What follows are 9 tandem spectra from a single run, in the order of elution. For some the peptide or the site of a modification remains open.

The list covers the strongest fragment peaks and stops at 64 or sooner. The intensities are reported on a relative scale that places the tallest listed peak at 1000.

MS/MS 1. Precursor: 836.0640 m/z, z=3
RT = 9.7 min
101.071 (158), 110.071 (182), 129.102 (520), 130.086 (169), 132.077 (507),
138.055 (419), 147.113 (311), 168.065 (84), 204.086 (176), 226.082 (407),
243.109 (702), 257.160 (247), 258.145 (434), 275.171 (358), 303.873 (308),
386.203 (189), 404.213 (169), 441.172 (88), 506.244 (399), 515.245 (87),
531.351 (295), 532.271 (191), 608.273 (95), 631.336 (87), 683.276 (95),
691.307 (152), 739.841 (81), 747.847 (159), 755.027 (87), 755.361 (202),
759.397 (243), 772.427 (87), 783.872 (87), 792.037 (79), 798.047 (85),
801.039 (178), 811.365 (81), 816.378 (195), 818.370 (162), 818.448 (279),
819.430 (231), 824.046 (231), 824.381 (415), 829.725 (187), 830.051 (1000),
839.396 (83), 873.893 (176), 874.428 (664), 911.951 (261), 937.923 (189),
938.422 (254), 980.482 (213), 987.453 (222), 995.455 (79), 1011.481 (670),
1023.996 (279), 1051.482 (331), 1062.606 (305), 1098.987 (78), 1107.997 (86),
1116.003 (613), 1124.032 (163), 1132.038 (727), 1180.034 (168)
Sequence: NQSESHKQAQENLHDQVQEQK at M+1
Assignment confidence: 99%
Matched intensity: 74%; Protein's organism: Homo sapiens
Assignments: precursor-NH3³⁺ = 830.051, y19²⁺ = 1132.038, b2 = 243.109, y8 = 1011.481, y7 = 874.428, b19²⁺ = 1116.003, y1-H2O = 129.102, y2-NH3 = 258.145, b2-NH3 = 226.082, y8²⁺ = 506.244, y2 = 275.171, b18²⁺ = 1051.482, y1 = 147.113, y17²⁺ = 1023.996, y15²⁺ = 911.951, b16²⁺ M+1 = 938.422, y2-H2O = 257.160, y6 = 759.397, b17²⁺ = 987.453, y16²⁺ = 980.482, y19³⁺ M+1 = 755.361, b14²⁺ = 816.378, y4 = 532.271, y3-H2O = 386.203, b16²⁺ = 937.923, precursor-H2O³⁺ = 829.725, immonium H = 110.071, b15²⁺ = 873.893, y3 = 404.213, y1-NH3 = 130.086, b20²⁺ = 1180.034, b13²⁺ = 747.847, immonium Q = 101.071, b12²⁺ = 691.307, b6 = 683.276, b4-H2O = 441.172, y5 = 631.336, y4-NH3 = 515.245, y19³⁺ = 755.027, y13²⁺ = 783.872, y14-NH3²⁺ = 839.396, y12-NH3²⁺ = 739.841, b7 = 811.365

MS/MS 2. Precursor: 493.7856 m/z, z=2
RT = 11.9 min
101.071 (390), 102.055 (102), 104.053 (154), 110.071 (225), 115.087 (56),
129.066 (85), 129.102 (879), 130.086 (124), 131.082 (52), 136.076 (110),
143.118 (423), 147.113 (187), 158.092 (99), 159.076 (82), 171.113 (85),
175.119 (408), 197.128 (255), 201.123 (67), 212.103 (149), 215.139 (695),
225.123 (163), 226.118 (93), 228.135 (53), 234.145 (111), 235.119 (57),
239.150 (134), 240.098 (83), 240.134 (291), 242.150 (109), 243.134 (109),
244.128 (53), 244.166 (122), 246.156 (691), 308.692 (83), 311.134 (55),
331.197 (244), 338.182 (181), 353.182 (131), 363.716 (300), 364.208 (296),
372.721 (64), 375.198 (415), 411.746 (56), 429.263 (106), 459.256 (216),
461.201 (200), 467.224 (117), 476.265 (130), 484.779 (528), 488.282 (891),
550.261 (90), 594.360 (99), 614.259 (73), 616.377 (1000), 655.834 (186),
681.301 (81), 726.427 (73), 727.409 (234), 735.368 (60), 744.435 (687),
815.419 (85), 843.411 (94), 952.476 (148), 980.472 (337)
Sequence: Q(deam)IQKLEAR
Assignment confidence: 50%
Alternatives: Q(deam)LQKLEAR, probability 50%
The sequence fits with Ile and with Leu.
Assignments for the first candidate: y5 = 616.377, y4 = 488.282, a2 = 215.139, y2 = 246.156, y6 = 744.435, precursor-H2O²⁺ = 484.779, y3 = 375.198, y1 = 175.119, immonium Q = 101.071, y6-H2O²⁺ = 363.716, y6-NH3²⁺ = 364.208, y6-NH3 = 727.409, b2-H2O = 225.123, b3-H2O = 353.182, int(IQ) = 242.150, b2 = 243.134, y7²⁺ = 429.263, a1 = 102.055, b5-H2O = 594.360, y1-NH3 = 158.092, y5²⁺ = 308.692, y6-H2O = 726.427, y6²⁺ = 372.721

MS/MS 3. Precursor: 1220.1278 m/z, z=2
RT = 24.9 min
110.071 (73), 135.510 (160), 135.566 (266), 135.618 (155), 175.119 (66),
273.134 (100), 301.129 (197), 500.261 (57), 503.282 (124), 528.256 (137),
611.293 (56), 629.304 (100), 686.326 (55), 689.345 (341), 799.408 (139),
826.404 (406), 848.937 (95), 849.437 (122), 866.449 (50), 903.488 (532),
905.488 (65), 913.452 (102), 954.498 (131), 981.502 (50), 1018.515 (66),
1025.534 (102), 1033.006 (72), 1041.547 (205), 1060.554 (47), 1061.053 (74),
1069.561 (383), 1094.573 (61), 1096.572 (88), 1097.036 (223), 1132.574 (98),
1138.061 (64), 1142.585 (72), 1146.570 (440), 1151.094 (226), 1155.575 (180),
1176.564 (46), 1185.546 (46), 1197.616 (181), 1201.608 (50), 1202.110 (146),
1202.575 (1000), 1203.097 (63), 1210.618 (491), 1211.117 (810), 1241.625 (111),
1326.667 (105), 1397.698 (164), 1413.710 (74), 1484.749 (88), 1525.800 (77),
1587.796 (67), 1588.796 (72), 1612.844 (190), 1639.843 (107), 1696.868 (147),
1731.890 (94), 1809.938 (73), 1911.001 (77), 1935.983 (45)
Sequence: HYGGLTGLNKAETAAKHGEEQVK at M+1
Assignment confidence: 99%
Matched intensity: 66%; Protein's organism: Homo sapiens
Assignments: precursor-NH3²⁺ = 1211.117, precursor-H2O²⁺ = 1210.618, b22²⁺ = 1146.570, y7 = 826.404, y21²⁺ = 1069.561, y6 = 689.345, y22²⁺ = 1151.094, b21²⁺ = 1097.036, b10 = 1041.547, b2 = 301.129, b16 = 1612.844, y11 = 1197.616, y13 = 1397.698, b8 = 799.408, b5 = 528.256, y8 = 954.498, y4 = 503.282, b12 = 1241.625, y15 = 1639.843, y12 = 1326.667, b9 = 913.452, y9 = 1025.534, b6 = 629.304, a2 = 273.134, b17-H2O = 1731.890, y10 = 1096.572, b15 = 1484.749, y14 = 1525.800, y18 = 1911.001, y21-NH3²⁺ = 1061.053, b14 = 1413.710, y17 = 1809.938, immonium H = 110.071, y22-NH3²⁺ = 1142.585, b20²⁺ = 1033.006, b22-NH3²⁺ = 1138.061, b11-H2O = 1094.573, a5 = 500.261, b6-H2O = 611.293, b7 = 686.326, b17-H2O²⁺ = 866.449, y21-H2O²⁺ = 1060.554

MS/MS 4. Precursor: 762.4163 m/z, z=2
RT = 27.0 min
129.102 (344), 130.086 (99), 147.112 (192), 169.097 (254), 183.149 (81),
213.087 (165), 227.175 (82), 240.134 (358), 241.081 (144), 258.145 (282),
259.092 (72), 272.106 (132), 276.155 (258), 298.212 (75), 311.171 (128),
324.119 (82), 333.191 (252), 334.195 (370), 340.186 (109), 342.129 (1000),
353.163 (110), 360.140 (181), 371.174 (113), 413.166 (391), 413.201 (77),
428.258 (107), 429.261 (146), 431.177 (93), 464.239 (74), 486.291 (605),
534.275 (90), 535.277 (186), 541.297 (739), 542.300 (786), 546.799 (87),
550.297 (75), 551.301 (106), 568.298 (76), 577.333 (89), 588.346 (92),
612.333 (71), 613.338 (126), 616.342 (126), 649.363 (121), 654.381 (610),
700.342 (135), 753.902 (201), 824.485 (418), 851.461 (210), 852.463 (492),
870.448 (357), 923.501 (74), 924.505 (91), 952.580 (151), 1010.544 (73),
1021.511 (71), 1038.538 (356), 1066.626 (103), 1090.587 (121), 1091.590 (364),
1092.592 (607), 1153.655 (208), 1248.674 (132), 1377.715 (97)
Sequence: C(pyrocam)KVSNKGLPAPIEK
Assignment confidence: 75%
Assignments: y6 = 654.381, y4 = 486.291, y8 = 824.485, b8 = 870.448, b10 = 1038.538, y1-H2O = 129.102, y2-H2O = 258.145, y2 = 276.155, y11 = 1153.655, precursor-NH3²⁺ = 753.902, y1 = 147.112, y9 = 952.580, b6 = 700.342, b12 = 1248.674, b2 = 272.106, b3 = 371.174, b3-H2O = 353.163, int(PIE) = 340.186, y10 = 1066.626, y1-NH3 = 130.086, b13 = 1377.715, y11²⁺ = 577.333, b11²⁺ = 568.298, a10 = 1010.544, b10-NH3 = 1021.511

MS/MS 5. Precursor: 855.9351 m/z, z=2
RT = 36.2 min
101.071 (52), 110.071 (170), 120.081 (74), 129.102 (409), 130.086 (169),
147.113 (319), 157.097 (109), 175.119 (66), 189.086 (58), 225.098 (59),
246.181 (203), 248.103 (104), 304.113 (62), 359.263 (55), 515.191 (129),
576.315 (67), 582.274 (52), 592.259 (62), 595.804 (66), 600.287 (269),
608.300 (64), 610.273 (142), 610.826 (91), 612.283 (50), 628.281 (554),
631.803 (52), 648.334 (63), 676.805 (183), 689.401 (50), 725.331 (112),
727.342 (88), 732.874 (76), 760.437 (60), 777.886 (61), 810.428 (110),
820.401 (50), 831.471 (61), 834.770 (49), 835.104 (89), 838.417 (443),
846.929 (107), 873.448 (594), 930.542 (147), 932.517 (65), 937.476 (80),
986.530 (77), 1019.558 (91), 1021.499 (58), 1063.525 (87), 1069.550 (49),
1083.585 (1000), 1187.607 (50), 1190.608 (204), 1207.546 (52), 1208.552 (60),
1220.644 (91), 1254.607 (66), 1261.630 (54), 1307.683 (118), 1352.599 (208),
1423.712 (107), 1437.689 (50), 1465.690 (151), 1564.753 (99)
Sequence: GVGW(kyn)SHPLPQC(cam)EIVK
Assignment confidence: 90%
Precursor error: -0.2 ppm; Matched intensity: 76%; Protein's organism: Homo sapiens
Assignments: y9 = 1083.585, y7 = 873.448, b6 = 628.281, b8 = 838.417, a2 = 129.102, y1 = 147.113, a6 = 600.287, b12 = 1352.599, y2 = 246.181, b12²⁺ = 676.805, immonium H = 110.071, y1-NH3 = 130.086, b13 = 1465.690, b6-H2O = 610.273, int(PQC(cam)E) = 515.191, y11 = 1307.683, b7 = 725.331, a8 = 810.428, b2 = 157.097, precursor-H2O²⁺ = 846.929, int(GW(kyn)) = 248.103, b14 = 1564.753, y10²⁺ = 610.826, y10 = 1220.644, int(PQC(cam)EIV) = 727.342, b10 = 1063.525, y8 = 986.530, y5 = 648.334, y13²⁺ = 777.886, int(SH) = 225.098, y3 = 359.263, immonium Q = 101.071, a13 = 1437.689, b8-H2O = 820.401, b11²⁺ = 612.283

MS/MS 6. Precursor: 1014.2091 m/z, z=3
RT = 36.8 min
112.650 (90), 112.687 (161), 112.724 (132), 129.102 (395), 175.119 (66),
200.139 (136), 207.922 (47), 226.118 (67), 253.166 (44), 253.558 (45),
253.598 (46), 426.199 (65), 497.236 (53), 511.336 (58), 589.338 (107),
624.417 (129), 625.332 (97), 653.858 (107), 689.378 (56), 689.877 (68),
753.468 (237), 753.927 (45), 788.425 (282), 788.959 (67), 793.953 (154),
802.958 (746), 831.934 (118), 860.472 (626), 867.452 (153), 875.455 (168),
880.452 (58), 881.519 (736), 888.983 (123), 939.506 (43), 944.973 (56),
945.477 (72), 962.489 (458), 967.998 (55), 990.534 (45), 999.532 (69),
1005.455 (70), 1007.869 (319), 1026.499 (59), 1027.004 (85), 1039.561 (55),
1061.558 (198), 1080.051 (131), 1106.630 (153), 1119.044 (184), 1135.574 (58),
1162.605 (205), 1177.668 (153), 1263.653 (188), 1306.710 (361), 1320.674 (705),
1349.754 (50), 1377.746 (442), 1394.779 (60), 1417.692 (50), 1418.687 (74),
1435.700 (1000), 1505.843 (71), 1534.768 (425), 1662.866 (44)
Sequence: LRQLLEQPQAEAKVN(deam)GTTVSSPSTSLQR at M+1
Assignment confidence: 90%
Matched intensity: 84%; Protein's organism: Homo sapiens
Assignments: y14 = 1435.700, b14²⁺ = 802.958, b7 = 881.519, y13 = 1320.674, b15²⁺ = 860.472, y9 = 962.489, b12 = 1377.746, y15 = 1534.768, b11 = 1306.710, precursor-H2O³⁺ = 1007.869, y7 = 788.425, b6 = 753.468, y11 = 1162.605, y10 = 1061.558, y12 = 1263.653, y8 = 875.455, b14-H2O²⁺ = 793.953, y17²⁺ = 867.452, b9 = 1106.630, b10 = 1177.668, int(AK) = 200.139, y21²⁺ = 1080.051, b5 = 624.417, b16²⁺ = 888.983, y16²⁺ = 831.934, b11²⁺ = 653.858, b10²⁺ = 589.338, int(PQAEAK) = 625.332, y14-H2O M+1 = 1418.687, b13 = 1505.843, b12²⁺ M+1 = 689.877, int(QP) = 226.118, y1 = 175.119, int(PQAE) = 426.199, y22-NH3²⁺ = 1135.574, b4 = 511.336, b12²⁺ = 689.378, b19²⁺ = 1039.561, int(PQAEA) = 497.236, a12 = 1349.754, y14-H2O = 1417.692, b2-NH3 = 253.166, y16 = 1662.866, b17²⁺ = 939.506

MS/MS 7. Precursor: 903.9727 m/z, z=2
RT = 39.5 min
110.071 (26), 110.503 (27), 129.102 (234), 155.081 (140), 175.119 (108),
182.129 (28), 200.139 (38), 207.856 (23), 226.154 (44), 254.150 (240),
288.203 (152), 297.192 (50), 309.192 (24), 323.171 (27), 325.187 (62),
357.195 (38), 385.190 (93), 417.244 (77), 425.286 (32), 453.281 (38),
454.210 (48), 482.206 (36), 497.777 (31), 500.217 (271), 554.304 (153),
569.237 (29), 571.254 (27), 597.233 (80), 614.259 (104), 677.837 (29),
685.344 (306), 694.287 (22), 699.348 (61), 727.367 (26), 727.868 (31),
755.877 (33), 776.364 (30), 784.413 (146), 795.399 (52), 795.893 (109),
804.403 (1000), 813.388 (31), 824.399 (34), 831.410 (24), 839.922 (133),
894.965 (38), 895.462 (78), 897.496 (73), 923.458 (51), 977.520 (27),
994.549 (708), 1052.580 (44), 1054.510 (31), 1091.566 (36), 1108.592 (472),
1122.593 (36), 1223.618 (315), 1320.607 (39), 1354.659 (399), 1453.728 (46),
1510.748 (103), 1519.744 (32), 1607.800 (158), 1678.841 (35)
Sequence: KAPGVMDNPLVMHQ(deam)LR
Assignment confidence: 99%
Precursor error: +1.5 ppm; Matched intensity: 87%; Protein's organism: Homo sapiens
Assignments: y14²⁺ = 804.403, y8 = 994.549, y9 = 1108.592, y11 = 1354.659, y10 = 1223.618, y5 = 685.344, int(PGVMD) = 500.217, int(PGV) = 254.150, y14 = 1607.800, y4 = 554.304, y2 = 288.203, y6 = 784.413, int(PG) = 155.081, y15²⁺ = 839.922, y14-NH3²⁺ = 795.893, y1 = 175.119, int(PGVMDN) = 614.259, y13 = 1510.748, int(PGVM) = 385.190, precursor-NH3²⁺ = 895.462, y3 = 417.244, y7 = 897.496, int(NPL) = 325.187, b7 = 699.348, y14-H2O²⁺ = 795.399, b3 = 297.192, y12 = 1453.728, precursor-H2O²⁺ = 894.965, b2 = 200.139, b5 = 453.281, b11 = 1122.593, y9-NH3 = 1091.566, y15 = 1678.841, y13²⁺ = 755.877, a5 = 425.286, b14 = 1519.744, y8²⁺ = 497.777, b8 = 813.388, y12²⁺ M+1 = 727.868, y11²⁺ = 677.837, b2-H2O = 182.129, y8-NH3 = 977.520, y12²⁺ = 727.367, immonium H = 110.071, y15-NH3²⁺ = 831.410

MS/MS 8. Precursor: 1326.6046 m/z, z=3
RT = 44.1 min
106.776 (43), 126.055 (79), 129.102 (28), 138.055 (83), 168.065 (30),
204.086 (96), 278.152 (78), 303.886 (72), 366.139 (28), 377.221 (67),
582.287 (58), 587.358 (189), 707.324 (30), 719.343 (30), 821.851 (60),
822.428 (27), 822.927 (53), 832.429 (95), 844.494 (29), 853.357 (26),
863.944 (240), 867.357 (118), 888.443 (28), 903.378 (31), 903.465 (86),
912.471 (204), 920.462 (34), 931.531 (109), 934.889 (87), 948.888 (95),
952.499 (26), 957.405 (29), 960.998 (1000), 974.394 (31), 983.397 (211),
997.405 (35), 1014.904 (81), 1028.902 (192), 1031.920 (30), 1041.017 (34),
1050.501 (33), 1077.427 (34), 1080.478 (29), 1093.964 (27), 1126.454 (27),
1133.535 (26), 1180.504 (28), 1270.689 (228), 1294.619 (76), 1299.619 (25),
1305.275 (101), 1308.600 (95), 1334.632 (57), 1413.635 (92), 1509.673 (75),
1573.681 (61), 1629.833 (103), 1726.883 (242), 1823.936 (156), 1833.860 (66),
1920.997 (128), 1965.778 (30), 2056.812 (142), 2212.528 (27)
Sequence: TLTHEHLAM(ox)TFDC(cam)C(cam)YC(cam)PPPPC(cam)QEAISKEPIVMK at M+1
Assignment confidence: 99%
Matched intensity: 65%; Protein's organism: Homo sapiens
Assignments: y17²⁺ = 960.998, y15 = 1726.883, y15²⁺ = 863.944, y16²⁺ = 912.471, b16²⁺ = 1028.902, y5 = 587.358, y16 = 1823.936, b16 = 2056.812, y17 = 1920.997, b14²⁺ = 867.357, y8 = 931.531, y14 = 1629.833, b15²⁺ = 948.888, b7 = 832.429, b12 = 1413.635, b8 = 903.465, y2 = 278.152, b13-CH4SO = 1509.673, y3 = 377.221, b13 = 1573.681, b5 = 582.287, b17²⁺ = 1077.427, y18²⁺ = 1041.017, b9 = 1050.501, b12²⁺ = 707.324, b6 = 719.343, y7 = 844.494, y1-H2O = 129.102, b10-H2O = 1133.535

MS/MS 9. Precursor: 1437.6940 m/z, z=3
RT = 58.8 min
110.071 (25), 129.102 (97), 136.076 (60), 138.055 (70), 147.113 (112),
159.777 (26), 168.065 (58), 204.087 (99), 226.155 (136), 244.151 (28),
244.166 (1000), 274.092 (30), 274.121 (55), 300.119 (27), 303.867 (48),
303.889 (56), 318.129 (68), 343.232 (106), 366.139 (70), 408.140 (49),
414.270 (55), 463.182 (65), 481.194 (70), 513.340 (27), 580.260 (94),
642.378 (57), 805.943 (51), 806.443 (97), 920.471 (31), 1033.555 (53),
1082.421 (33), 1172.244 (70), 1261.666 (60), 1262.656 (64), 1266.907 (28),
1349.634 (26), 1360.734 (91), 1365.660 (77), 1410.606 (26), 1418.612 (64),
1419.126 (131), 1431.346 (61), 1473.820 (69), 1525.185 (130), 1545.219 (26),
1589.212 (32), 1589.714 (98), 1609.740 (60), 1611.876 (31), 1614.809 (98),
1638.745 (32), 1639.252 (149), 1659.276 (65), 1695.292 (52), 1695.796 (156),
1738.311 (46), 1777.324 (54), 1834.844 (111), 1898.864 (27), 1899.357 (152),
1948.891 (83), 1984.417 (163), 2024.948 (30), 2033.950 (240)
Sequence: TDTYVTDNGDGTYRVQ(deam)YTAYEEGVHLVEVLYDEVAVPK at M+1
Assignment confidence: 70%
Alternatives: TDTYVTDN(deam)GDGTYRVQYTAYEEGVHLVEVLYDEVAVPK at M+1, probability 10%; TDTYVTDNGDGTYRVQYTAYEEGVHLVEVLYDEVAVPK at M+2, probability 5%
The extra dalton could be deamidation or an isotope peak.
Protein's organism: Homo sapiens
Assignments for the first candidate: y2 = 244.166, b36²⁺ = 2033.950, b35²⁺ = 1984.417, b30²⁺ = 1695.796, b33²⁺ = 1899.357, b29²⁺ = 1639.252, y2-H2O = 226.155, b25²⁺ = 1419.126, b27²⁺ = 1525.185, y1 = 147.113, b32²⁺ = 1834.844, y3 = 343.232, y28²⁺ = 1614.809, b28²⁺ = 1589.714, y1-H2O = 129.102, y14²⁺ M+1 = 806.443, b5 = 580.260, y12 = 1360.734, b34²⁺ = 1948.891, b4 = 481.194, y13 = 1473.820, b3 = 318.129, b4-H2O = 463.182, precursor-H2O³⁺ = 1431.346, immonium Y = 136.076, y11 = 1261.666, y6 = 642.378, y4 = 414.270, b31²⁺ = 1777.324, y9 = 1033.555, y14²⁺ = 805.943, int(YDE) = 408.140, b10 = 1082.421, y8 = 920.471, b36-H2O²⁺ = 2024.948, y5 = 513.340, b3-H2O = 300.119, b25-NH3²⁺ = 1410.606, immonium H = 110.071

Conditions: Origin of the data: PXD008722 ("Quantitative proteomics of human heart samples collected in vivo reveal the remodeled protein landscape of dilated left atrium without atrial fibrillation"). organism=Homo sapiens. Sample conditions: material: right atrium biopsy; clinical group: mitral valve regurgitation; fraction: 10. Proteins were digested with trypsin. For these measurements the instrument was Q Exactive and fragmentation was done by HCD.